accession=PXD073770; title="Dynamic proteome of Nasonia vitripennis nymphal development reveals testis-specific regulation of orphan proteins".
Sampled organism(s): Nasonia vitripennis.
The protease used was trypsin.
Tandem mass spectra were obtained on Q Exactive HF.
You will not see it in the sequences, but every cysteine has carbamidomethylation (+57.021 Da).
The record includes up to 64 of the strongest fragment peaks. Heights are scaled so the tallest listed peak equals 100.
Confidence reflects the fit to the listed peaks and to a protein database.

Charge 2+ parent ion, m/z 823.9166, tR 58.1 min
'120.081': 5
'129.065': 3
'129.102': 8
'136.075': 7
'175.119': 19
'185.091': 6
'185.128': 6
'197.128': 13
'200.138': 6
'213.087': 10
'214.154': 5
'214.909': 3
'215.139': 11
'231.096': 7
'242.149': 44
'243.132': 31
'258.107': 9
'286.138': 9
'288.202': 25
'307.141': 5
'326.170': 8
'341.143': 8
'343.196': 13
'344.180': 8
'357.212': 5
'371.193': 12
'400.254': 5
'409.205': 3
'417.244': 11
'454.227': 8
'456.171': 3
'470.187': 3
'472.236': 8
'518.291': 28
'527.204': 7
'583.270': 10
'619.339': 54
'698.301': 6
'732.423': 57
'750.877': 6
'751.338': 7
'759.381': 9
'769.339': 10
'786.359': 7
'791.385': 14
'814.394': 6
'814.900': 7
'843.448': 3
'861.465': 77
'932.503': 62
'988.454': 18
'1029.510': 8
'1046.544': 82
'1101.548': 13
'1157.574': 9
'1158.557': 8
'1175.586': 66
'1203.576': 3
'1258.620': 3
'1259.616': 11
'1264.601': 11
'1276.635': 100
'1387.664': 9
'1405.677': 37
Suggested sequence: GALETENAELTTELR
Probability correct: 99%
Close rivals: nothing close
Modifications: none; Precursor mass error: +1.7 ppm; Bond coverage: 13 of 14
Assigned peaks: b2 (129.065); y1 (175.119); internal AL (185.128); internal LT-H2O (197.128); internal ET-H2O (213.087); a3 (214.154); internal LT (215.139); internal ET (231.096); b3 (242.149); internal LE (243.132); y2 (288.202); internal LET-H2O (326.170); a4 (343.196); internal LET (344.180); b4 (371.193); y3 (417.244); b5-H2O (454.227); b5 (472.236); y4 (518.291); b6-H2O (583.270); y5 (619.339); b7-NH3 (698.301); y6 (732.423); y13-H2O++ (750.877); b8-NH3 (769.339); b8 (786.359); parent-H2O++ (814.900); y7-H2O (843.448); y7 (861.465); y8 (932.503); y9-NH3 (1029.510); y9 (1046.544); y10-H2O (1157.574); y10-NH3 (1158.557); y10 (1175.586); y11-H2O (1258.620); y11-NH3 (1259.616); y11 (1276.635); y12-H2O (1387.664); y12 (1405.677)